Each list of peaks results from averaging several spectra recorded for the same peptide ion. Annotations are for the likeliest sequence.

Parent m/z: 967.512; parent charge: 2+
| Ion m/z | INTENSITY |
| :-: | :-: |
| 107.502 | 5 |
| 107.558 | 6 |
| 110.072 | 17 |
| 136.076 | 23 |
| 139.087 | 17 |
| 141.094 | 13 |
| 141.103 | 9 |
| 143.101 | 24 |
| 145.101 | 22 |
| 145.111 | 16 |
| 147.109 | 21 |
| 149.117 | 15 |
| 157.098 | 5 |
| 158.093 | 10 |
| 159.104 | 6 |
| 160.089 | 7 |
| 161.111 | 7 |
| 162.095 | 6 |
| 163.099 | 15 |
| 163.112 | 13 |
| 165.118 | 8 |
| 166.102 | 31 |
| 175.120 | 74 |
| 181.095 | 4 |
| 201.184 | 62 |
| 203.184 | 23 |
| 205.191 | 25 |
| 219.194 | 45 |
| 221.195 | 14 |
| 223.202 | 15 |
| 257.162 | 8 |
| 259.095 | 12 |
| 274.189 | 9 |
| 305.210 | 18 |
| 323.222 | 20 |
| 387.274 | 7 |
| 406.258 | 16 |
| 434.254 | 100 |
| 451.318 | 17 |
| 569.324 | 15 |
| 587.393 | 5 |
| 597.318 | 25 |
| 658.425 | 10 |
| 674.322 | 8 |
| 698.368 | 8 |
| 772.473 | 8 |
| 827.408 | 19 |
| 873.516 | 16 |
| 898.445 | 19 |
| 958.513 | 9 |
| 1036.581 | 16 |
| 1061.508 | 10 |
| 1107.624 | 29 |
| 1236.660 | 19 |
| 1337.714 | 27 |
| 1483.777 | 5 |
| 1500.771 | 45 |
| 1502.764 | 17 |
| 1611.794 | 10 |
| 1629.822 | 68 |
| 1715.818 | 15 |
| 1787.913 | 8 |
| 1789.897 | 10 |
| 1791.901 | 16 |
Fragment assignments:
136.076: immonium Y
158.093: y1-NH3
175.120: y1
257.162: y2-NH3
274.189: y2
305.210: cleaved tag
387.274: y3
406.258: a1
434.254: b1
569.324: a2
587.393: y5
597.318: b2
658.425: y6
698.368: b3
772.473: y7
827.408: b4
873.516: y8
898.445: b5
958.513: p-H2O++
1036.581: y9
1061.508: b6
1107.624: y10
1236.660: y11
1337.714: y12
1500.771: y13
Putative IDs:
1. [iTRAQ8plex]-EYTEAYTNASLIVR (99%)
PTMs: an iTRAQ 8-plex tag on the N-terminus | Chemical formula: C79[13C]7H136N21[15N]O28 | Explained intensity: 45% | Backbone bonds with an ion: 12 of 13 | From protein: Formate dehydrogenase-O major subunit (fdoG, P32176) | Organism: Escherichia coli

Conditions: The origin of the sample is Escherichia coli. Precursor fragmentation: HCD.